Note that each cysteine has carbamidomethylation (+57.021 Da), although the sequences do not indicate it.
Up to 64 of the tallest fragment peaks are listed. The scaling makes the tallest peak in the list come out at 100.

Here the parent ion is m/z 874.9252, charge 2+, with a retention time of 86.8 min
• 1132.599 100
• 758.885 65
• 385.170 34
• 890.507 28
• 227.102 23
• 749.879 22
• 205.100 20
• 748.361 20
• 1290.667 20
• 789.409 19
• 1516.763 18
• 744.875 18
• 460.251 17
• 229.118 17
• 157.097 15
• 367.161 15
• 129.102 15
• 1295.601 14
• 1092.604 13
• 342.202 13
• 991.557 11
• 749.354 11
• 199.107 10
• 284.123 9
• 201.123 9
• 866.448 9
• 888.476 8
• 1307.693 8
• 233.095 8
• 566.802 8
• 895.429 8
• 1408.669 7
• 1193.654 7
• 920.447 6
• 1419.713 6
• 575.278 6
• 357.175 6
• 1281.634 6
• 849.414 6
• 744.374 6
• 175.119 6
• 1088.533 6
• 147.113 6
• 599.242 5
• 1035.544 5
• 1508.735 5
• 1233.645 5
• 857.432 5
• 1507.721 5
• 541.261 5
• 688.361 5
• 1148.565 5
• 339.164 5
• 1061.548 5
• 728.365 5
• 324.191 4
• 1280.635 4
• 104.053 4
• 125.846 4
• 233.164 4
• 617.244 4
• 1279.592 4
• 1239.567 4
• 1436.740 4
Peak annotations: y1 +R (175.119) | y4 +GVE (460.251) | y5 +D (575.278) | y6 +L (688.361) | y7 +T (789.409) | y8 +V (888.476) | y9 +F (1035.544) | y10 +P (1132.599) | y10(2+) (566.802) | y11 +T (1233.645) | y12 +G (1290.667) | y13 +E (1419.713) | y14 +P (1516.763) | y14(2+) (758.885) | b2 +TM (233.095) | y14-18(2+) (749.879) | b6-18 (599.242) | a2 (205.100) | internal GV-28 (129.102) | internal GV (157.097) | internal TP (199.107) | internal VT (201.123) | internal PE (227.102) | internal LD (229.118) | internal PEG (284.123) | internal PEGT (385.170) | immonium M (104.053)
Putative peptide: TMPEGTPFVTLDGVER, 99%
Modified residues: none
Calculated monoisotopic mass: 1747.8451 Da
Share of listed intensity explained: 62%
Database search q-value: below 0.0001
From protein: Phenylalanine--tRNA ligase beta subunit (pheT, A0A6N2S8Z9)
Protein's organism: Bacteroides intestinalis

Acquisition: Digestion: trypsin. The spectra come from Orbitrap Exploris 480, and fragmentation was by HCD.